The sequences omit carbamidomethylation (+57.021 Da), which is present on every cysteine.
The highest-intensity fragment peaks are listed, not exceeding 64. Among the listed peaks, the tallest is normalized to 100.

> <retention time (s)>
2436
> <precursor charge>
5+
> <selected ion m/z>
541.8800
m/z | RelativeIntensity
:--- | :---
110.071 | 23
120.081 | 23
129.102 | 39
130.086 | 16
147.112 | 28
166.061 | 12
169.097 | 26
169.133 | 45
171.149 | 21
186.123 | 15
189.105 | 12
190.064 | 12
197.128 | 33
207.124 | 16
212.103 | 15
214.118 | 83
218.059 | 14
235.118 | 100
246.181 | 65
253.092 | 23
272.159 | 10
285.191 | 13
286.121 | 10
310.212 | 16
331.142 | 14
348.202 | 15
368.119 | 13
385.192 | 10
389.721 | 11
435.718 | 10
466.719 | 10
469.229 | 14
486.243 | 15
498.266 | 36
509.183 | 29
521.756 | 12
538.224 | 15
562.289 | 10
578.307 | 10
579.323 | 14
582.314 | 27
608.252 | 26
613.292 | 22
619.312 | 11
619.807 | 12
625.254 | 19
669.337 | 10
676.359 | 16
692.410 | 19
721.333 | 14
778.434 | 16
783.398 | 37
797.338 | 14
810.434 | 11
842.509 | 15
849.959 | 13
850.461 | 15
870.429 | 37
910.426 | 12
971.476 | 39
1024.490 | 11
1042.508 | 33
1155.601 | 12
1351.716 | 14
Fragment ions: 110.071 = immonium H, 129.102 = a2, 130.086 = y1-NH3, 147.112 = y1, 246.181 = y2, 310.212 = LPV internal, 348.202 = PHL internal, 368.119 = DHD internal, 435.718 = y8²⁺, 469.229 = PHPH internal, 486.243 = y9²⁺, 498.266 = y4, 521.756 = y10²⁺, 578.307 = y11²⁺, 582.314 = PHPHL internal, 613.292 = y5, 676.359 = y13²⁺, 783.398 = y7, 849.959 = y16²⁺, 850.461 = y16²⁺ isotope, 870.429 = y8, 971.476 = y9, 1042.508 = y10, 1155.601 = y11, 1351.716 = y13
Candidate: GVVN(+0.98)CLEPHPHLPVLATSGLDHDVK [uncertain, 50%]; or GVVNCLEPHPHLPVLATSGLDHDVK isolated at M+1 [outside chance, 35%]
The extra dalton could be deamidation or an isotope peak.
Source protein: DDB1- and CUL4-associated factor 8 (DCAF8, Q5TAQ9); Taxon: Homo sapiens

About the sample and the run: The analysed material came from Homo sapiens. Fragmentation technique: HCD.